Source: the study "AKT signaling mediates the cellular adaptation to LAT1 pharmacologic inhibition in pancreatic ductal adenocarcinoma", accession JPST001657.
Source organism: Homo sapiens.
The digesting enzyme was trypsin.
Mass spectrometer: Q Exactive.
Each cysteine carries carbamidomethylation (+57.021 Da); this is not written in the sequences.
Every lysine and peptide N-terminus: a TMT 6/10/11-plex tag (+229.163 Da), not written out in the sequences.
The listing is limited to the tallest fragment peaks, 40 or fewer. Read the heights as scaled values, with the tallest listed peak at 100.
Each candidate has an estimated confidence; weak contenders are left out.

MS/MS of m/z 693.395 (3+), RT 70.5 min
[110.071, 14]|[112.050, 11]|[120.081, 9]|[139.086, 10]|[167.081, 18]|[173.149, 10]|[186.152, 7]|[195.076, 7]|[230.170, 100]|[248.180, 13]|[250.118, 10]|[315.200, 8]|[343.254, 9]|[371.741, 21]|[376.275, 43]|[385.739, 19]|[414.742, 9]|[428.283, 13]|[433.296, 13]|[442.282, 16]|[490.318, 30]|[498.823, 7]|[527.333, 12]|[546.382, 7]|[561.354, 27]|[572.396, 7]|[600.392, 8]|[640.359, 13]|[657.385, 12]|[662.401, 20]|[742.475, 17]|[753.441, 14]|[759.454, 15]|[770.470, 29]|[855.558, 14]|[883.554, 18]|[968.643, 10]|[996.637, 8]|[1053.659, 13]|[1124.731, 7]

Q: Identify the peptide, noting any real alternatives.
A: REAALILGVS[Phospho]PTANK
Confidence: 99%
Other contenders: n/a

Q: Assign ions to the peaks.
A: intact tag = 230.170 | y1 = 376.275 | y2 = 490.318 | b5 = 770.470 | y3 = 561.354 | y4 = 662.401 | b5 2+ = 385.739 | b6 = 883.554 | a5 = 742.475 | b6 2+ = 442.282 | y5 = 759.454 | b5-NH3 = 753.441 | a6 = 855.558 | b4-NH3 = 640.359 | b8 = 1053.659 | b8 2+ = 527.333 | b4 = 657.385 | a7 = 968.643 | y6-H3PO4 2+ = 414.742 | b7 = 996.637 | b7 2+ = 498.823